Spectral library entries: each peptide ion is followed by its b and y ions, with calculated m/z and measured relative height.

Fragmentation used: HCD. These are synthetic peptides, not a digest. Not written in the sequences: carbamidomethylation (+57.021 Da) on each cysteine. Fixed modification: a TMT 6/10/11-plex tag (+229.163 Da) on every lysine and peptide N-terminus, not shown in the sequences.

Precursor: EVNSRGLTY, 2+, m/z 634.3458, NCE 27
182.081 333 y1
283.129 704 y2
359.213 563 b1
408.232 999 b5 2+
436.743 154 b6 2+
458.281 230 b2
493.285 333 b7 2+
543.809 858 b8 2+
572.324 371 b3
659.356 128 b4
696.367 179 y6
810.410 307 y7
909.479 794 y8

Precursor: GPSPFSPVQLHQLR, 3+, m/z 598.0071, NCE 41
175.119 300 y1
277.164 60 y4 2+
287.192 120 b1
288.203 80 y2
333.706 10 y5 2+
384.244 20 b2
447.269 10 y7 2+
471.276 999 b3
495.796 20 y8 2+
553.320 270 y4
568.329 10 b4
666.405 230 y5
715.398 220 b5
752.909 10 b12 2+
794.463 300 y6
802.430 220 b6
893.532 140 y7
990.584 220 y8
998.551 30 b8
1077.616 70 y9
1126.609 20 b9
1224.685 20 y10

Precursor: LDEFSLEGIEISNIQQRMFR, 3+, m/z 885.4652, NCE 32
175.119 785 y1
343.254 440 b1
453.228 155 y3
458.281 892 b2
587.324 392 b3
646.848 749 y10 2+
734.392 250 b4
796.422 999 y13 2+
821.424 500 b5
934.508 262 b6
961.002 250 y16 2+
1034.536 369 y17 2+
1063.551 452 b7
1099.057 690 y18 2+
1101.584 131 b17 2+
1120.572 642 b8
1156.571 297 y19 2+
1233.656 250 b9
1240.638 369 b19 2+
1362.699 214 b10